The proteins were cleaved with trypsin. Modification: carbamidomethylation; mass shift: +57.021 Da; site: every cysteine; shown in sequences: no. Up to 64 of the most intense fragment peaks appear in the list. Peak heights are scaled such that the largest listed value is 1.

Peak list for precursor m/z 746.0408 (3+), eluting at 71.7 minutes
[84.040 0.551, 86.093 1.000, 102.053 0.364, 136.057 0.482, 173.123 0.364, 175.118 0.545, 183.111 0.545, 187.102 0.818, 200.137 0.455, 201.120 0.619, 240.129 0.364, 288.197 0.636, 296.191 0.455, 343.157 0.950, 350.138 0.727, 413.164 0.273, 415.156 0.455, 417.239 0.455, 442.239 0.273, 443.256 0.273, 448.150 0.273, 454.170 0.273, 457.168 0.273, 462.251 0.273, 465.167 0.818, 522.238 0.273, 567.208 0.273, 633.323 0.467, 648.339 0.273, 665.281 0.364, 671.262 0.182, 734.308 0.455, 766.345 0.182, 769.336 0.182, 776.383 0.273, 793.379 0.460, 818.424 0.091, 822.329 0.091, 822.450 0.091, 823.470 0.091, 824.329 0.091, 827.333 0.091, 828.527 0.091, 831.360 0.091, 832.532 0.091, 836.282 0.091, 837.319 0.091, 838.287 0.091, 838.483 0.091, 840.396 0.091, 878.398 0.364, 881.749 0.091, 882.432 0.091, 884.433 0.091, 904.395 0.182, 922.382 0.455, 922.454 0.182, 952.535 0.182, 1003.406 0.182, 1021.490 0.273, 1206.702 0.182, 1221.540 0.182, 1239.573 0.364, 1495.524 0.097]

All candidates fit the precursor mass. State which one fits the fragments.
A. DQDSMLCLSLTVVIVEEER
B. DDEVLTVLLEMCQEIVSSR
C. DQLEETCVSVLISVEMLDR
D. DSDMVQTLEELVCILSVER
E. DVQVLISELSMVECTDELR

DVQVLISELSMVECTDELR, option E. b and y ion matches: 1 for A, 2 for B, 1 for C, 1 for D and 10 for E.

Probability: 99%
Peaks accounted for:
  102.053 imm E
  175.118 y1
  187.102 a2
  288.197 y2
  343.157 b3
  417.239 y3
  442.239 b4
  443.256 internal LISE
  633.323 y5
  793.379 y6
  904.395 y7-H2O
  922.382 y7
  1021.490 y8
  1221.540 y10-H2O
  1239.573 y10